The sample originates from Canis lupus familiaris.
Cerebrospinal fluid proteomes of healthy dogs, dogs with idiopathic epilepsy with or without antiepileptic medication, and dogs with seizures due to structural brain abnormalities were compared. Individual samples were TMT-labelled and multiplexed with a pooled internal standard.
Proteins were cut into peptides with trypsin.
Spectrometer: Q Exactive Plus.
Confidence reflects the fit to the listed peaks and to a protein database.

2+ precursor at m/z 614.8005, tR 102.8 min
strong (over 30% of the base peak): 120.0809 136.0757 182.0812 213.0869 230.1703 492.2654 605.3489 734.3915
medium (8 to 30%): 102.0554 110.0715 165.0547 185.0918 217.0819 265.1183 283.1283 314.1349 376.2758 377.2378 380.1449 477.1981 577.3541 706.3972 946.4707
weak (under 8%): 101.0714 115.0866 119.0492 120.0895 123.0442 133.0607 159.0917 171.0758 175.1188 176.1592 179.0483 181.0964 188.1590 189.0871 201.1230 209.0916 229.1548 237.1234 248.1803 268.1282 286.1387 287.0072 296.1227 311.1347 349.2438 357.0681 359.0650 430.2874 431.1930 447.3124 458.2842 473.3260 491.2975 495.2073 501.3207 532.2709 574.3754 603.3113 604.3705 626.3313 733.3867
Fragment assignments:
182.0812 y(1)
283.1283 y(2)
495.2073 y(4)
377.2378 b(1)
492.2654 b(2)
605.3489 b(3)
734.3915 b(4)
946.4707 b(6)
265.1183 y(2)-H2O
380.1449 y(3)-H2O
477.1981 y(4)-H2O
349.2438 a(1)
577.3541 a(3)
706.3972 a(4)
185.0918 int(PD-CO)
189.0871 int(DT-CO)
213.0869 int(PD)
217.0819 int(DT)
296.1227 int(PDT-H2O)
314.1349 int(PDT)
102.0554 immonium E
120.0809 immonium F
136.0757 immonium Y
230.1703 cleaved tag
Likeliest peptide: [+229.1629]-FDLEPDTY (99%)
Elemental formula: C54[13C]4H82N9[15N]O19 | Mass error: +0.2 ppm | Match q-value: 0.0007